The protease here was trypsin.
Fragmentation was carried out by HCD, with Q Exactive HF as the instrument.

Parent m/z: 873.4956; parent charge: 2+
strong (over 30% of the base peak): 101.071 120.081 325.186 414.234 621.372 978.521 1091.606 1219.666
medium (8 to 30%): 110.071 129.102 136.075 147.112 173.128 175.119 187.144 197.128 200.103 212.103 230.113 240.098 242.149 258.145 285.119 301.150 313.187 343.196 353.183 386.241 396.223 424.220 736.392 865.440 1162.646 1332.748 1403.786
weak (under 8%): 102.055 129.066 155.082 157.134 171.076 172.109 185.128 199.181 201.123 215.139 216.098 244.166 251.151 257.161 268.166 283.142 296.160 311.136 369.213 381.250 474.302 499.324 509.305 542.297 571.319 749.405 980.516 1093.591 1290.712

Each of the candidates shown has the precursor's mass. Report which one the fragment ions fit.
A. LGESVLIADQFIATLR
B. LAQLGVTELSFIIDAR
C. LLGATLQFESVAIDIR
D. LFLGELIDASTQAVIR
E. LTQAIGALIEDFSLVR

Answer: E

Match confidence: 99%
Fragment assignments: 101.071 is imm. Q, 102.055 is imm. E, 120.081 is imm. F, 129.066 is internal GA, 157.134 is internal AI-28, 172.109 is internal QA-28, 173.128 is internal SL-28, 175.119 is y_1, 185.128 is internal AI, 187.144 is a_2, 197.128 is b_2-18, 200.103 is internal QA, 201.123 is internal SL, 212.103 is internal TQ-18, 215.139 is b_2, 230.113 is internal TQ, 242.149 is internal AIG, 257.161 is y_2-17, 283.142 is internal TQA-18, 301.150 is internal TQA, 313.187 is internal QAI, 325.186 is b_3-18, 343.196 is b_3, 386.241 is a_4, 396.223 is b_4-18, 414.234 is b_4, 474.302 is y_4, 509.305 is b_5-18, 621.372 is y_5, 736.392 is y_6, 865.440 is y_7, 978.521 is y_8, 1091.606 is y_9, 1162.646 is y_10, 1219.666 is y_11, 1332.748 is y_12, 1403.786 is y_13